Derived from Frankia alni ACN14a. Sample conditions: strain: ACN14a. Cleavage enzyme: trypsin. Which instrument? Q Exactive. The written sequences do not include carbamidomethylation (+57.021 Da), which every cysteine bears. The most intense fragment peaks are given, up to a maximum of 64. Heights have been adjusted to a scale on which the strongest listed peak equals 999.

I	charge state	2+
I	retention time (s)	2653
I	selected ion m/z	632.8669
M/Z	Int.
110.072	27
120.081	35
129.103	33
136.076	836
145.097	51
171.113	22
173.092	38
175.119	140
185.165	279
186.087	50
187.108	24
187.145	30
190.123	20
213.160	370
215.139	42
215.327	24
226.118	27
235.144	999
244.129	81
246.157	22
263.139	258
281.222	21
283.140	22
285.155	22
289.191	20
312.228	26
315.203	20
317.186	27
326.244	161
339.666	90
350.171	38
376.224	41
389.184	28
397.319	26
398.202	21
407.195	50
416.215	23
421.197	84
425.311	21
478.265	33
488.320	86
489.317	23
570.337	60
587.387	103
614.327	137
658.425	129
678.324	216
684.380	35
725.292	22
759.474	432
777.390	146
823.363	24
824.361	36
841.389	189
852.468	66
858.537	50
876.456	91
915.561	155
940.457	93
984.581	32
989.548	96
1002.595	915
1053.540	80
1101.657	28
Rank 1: YVSGVTAVTLVR
Confidence: 0.99
Elemental formula: C57H97N15O17; Calculated monoisotopic mass: 1263.7187 Da; Cleavages seen: 9 of 11; Measured neutral mass: 1263.719 Da
Annotation:
  136.076 Y immonium
  145.097 internal TA-CO
  171.113 internal AV
  173.092 internal TA
  175.119 y1
  187.108 internal VS
  187.145 internal TL-CO
  215.139 internal TL
  226.118 internal VSG-H2O
  235.144 a2
  244.129 internal VSG
  263.139 b2
  350.171 b3
  389.184 b4-H2O
  407.195 b4
  488.320 y4
  587.387 y5
  658.425 y6
  759.474 y7
  858.537 y8
  915.561 y9
  984.581 y10-H2O
  1002.595 y10
  1101.657 y11
Likely co-fragmented peptide: LVLVYPM[Oxidation]TTGR, charge 2, m/z 633.35; its peaks: b2 213.160, b3 326.244, b4 425.311, y6 678.324, y7 841.389, y8 940.457, y9 1053.540